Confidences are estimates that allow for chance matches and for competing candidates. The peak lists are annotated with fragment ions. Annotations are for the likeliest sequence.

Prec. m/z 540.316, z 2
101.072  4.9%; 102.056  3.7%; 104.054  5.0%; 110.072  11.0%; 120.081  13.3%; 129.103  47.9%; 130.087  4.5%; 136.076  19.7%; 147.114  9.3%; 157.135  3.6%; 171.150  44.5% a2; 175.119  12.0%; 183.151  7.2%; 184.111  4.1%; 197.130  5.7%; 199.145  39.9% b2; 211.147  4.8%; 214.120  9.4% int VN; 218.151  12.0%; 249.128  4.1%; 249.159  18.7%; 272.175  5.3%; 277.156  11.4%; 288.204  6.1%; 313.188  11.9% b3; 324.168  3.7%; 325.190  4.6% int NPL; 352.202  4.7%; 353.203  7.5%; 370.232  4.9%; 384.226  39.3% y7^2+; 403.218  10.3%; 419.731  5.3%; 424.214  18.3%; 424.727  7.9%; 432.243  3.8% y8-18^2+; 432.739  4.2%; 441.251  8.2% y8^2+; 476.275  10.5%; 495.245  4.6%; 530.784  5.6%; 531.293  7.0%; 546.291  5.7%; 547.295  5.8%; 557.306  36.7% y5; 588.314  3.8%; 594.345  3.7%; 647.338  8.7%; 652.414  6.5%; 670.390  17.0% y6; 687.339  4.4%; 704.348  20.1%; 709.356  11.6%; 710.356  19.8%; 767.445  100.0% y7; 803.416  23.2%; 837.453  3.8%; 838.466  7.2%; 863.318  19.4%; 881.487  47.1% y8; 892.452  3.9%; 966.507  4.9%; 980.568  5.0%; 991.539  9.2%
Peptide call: VVNPLGRPLD (prob. 0.99)
Modifications: none; Molecular formula: C48H82N14O14; Intensity explained: 43%; Bonds covered: 4 of 9; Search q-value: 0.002; Measured neutral mass: 1078.617 Da; Termini: one end was not made by the enzyme; Order not fixed by the main ion series: G6-D10

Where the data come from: Species of origin: Desulfofundulus sp. TPOSR. Experimental condition: strain: TPOSR (DSM 110707); genome: GCF_011393055.1; material: cells; treatment: lactate (20 mM) as electron donor; time: mid-exponential phase. Digestion was done with trypsin. How were the spectra acquired? On Orbitrap Exploris 480, using HCD.